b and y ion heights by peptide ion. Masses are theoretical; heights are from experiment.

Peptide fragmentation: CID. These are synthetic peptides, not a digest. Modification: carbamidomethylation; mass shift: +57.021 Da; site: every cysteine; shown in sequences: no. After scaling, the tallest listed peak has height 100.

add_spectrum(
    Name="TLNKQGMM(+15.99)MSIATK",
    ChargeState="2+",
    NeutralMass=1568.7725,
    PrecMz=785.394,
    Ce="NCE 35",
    ms2={319.198: (20, "y3"), 329.182: (5, "b3"), 399.198: (5, "y7++"), 432.282: (5, "y4"), 457.277: (15, "b4"), 460.720: (15, "b8++"), 519.314: (25, "y5"), 526.240: (5, "b9++"), 557.259: (10, "y10++"), 569.756: (10, "b10++"), 585.336: (35, "b5"), 621.306: (35, "y11++"), 626.298: (5, "b11++"), 642.357: (10, "b6"), 650.354: (20, "y6"), 661.817: (5, "b12++"), 678.328: (100, "y12++"), 712.341: (10, "b13++"), 734.870: (15, "y13++"), 773.397: (5, "b7"), 920.433: (10, "b8"), 928.430: (5, "y8"), 985.452: (65, "y9"), 1051.473: (10, "b9"), 1113.510: (50, "y10"), 1138.505: (5, "b10"), 1241.605: (10, "y11"), 1251.589: (15, "b11"), 1322.627: (15, "b12"), 1423.674: (10, "b13")}
)

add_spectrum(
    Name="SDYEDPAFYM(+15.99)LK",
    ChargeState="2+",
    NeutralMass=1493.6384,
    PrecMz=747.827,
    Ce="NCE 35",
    ms2={260.197: (1, "y2"), 366.130: (9, "b3"), 407.232: (8, "y3"), 495.172: (12, "b4"), 570.296: (29, "y4"), 610.199: (41, "b5"), 646.797: (27, "y10++"), 704.310: (1, "y11++"), 707.252: (2, "b6"), 717.364: (12, "y5"), 778.289: (8, "b7"), 788.401: (5, "y6"), 885.454: (100, "y7"), 925.357: (24, "b8"), 1000.481: (52, "y8"), 1088.421: (10, "b9"), 1129.523: (18, "y9"), 1235.456: (4, "b10"), 1292.587: (3, "y10"), 1348.540: (4, "b11")}
)

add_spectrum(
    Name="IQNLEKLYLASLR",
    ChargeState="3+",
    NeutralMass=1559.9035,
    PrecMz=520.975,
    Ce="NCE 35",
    ms2={175.119: (1, "y1"), 242.150: (19, "b2"), 280.182: (9, "y5++"), 288.203: (5, "y2"), 356.193: (18, "b3"), 361.713: (10, "y6++"), 363.711: (2, "b6++"), 375.235: (39, "y3"), 418.255: (3, "y7++"), 420.253: (9, "b7++"), 446.272: (95, "y4"), 469.277: (1, "b4"), 482.303: (3, "y8++"), 501.785: (45, "b8++"), 558.327: (31, "b9++"), 559.356: (100, "y5"), 593.845: (24, "b10++"), 598.320: (4, "b5"), 637.361: (5, "b11++"), 660.388: (91, "y11++"), 722.420: (26, "y6"), 724.417: (6, "y12++"), 726.414: (7, "b6"), 835.504: (2, "y7"), 839.499: (13, "b7"), 1002.562: (7, "b8")}
)